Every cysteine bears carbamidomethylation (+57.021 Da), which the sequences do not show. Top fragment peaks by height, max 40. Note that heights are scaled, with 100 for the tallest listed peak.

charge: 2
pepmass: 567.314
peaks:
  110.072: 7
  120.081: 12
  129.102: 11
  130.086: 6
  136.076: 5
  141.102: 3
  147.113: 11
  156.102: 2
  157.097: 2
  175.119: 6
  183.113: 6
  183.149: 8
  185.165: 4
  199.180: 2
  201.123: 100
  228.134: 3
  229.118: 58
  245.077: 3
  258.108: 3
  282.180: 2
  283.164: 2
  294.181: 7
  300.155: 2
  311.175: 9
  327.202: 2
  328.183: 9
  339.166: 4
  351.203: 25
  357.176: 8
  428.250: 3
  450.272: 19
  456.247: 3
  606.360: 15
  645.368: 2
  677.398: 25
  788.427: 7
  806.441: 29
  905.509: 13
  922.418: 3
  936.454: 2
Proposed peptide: DLVEAGVVGFK
Probability correct: 99%
Modified residues: none
Elemental formula: C52H84N12O16
Matched intensity: 83%
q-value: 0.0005
Order taken from the database: D1-L2, G6-V7
Peak annotations: 120.081 [imm F], 129.102 [y1-H2O], 130.086 [y1-NH3], 147.113 [y1], 157.097 [int GV], 201.123 [a2], 228.134 [int AGV], 229.118 [b2], 258.108 [int EAG], 294.181 [y2], 300.155 [int VEA], 327.202 [int AGVV], 328.183 [b3], 351.203 [y3], 357.176 [int VEAG], 450.272 [y4], 606.360 [y6], 677.398 [y7], 788.427 [y8-H2O], 806.441 [y8], 905.509 [y9]

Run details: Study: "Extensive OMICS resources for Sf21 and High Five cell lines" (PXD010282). The study covers Spodoptera frugiperda and Trichoplusia ni. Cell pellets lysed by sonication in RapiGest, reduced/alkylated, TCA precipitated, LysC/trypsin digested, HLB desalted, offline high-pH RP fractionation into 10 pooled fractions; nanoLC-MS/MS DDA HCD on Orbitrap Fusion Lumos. Conditions of this sample: strain: Sf21; material: cells; extract: tryptic peptides, high pH reversed-phase prefractionated; method: MaxQuant Andromeda peak list, HCD FTMS. The peptides result from digestion with trypsin. Fragment peaks have been charge-reduced to 1+ wherever their charge could be determined.